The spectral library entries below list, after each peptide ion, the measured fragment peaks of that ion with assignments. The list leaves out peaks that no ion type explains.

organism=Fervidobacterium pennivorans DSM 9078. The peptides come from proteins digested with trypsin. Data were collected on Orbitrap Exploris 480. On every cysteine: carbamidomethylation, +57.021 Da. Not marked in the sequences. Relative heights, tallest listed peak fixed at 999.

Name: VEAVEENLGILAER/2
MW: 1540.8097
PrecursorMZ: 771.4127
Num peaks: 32
143.118 197 AV-CO internal
171.112 122 AV internal
175.119 195 y1
201.087 91 EA internal
201.123 416 a2
229.118 999 b2
259.092 55 EE internal
282.144 49 b3-H2O
300.155 956 b3
304.162 89 y2
355.122 44 EEN-H2O internal
371.229 150 a4
373.134 41 EEN internal
375.198 156 y3
399.223 82 b4
429.197 92 EAVE internal
488.282 255 y4
528.271 33 b5
601.370 76 y5
658.388 631 y6
884.435 33 b8
885.515 425 y8
996.546 41 y9-H2O
997.536 46 y9-NH3
1014.557 581 y9
1125.583 101 y10-H2O
1126.578 110 y10-NH3
1143.599 963 y10
1242.668 312 y11
1296.680 36 y12-NH3
1313.704 375 y12
1442.745 32 y13
Match probability: 0.99

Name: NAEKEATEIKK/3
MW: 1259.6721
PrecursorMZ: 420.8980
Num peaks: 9
129.102 999 y1-H2O
130.086 219 y1-NH3
147.113 617 y1
158.092 120 a2
275.208 84 y2
473.781 70 y8²⁺
573.821 87 y10²⁺
689.416 72 y6
818.459 96 y7
Match probability: 0.99

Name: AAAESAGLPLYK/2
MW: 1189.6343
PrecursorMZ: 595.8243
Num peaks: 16
129.102 999 y1-H2O
130.086 166 y1-NH3
136.076 465 Y immonium
143.081 780 b2
147.113 312 y1
173.092 224 AE-CO internal
201.087 309 AE internal
211.144 127 LP internal
214.118 375 b3
310.177 247 y2
520.313 797 y4
690.419 339 y6
761.456 224 y7
848.489 535 y8
977.535 419 y9
1048.562 134 y10
Match probability: 0.99

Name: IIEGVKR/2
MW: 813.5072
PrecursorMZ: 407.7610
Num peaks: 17
158.093 11 y1-NH3
175.119 172 y1
199.180 666 a2
215.139 39 IE-CO internal
227.175 145 b2
230.155 15 y4²⁺
243.133 37 IE internal
285.671 89 y5-H2O²⁺
294.676 55 y5²⁺
303.213 25 y2
351.219 158 y6²⁺
402.281 13 y3
442.279 16 y4-NH3
459.303 294 y4
570.336 72 y5-H2O
588.345 999 y5
701.429 328 y6
Match probability: 0.99

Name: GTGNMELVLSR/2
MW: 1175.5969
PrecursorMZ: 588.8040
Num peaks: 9
131.081 315 a2
159.076 277 b2
175.119 999 y1
198.087 176 b3-H2O
262.151 298 y2
375.235 473 y3
474.304 528 y4
716.430 919 y6
1018.533 454 y9
Match probability: 0.99

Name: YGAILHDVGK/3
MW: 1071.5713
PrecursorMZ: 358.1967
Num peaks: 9
129.102 451 y1-H2O
130.086 91 y1-NH3
136.076 999 Y immonium
147.113 142 y1
186.123 63 y2-H2O
204.135 69 y2
418.228 59 y4
555.289 104 y5
668.371 107 y6
Match probability: 0.99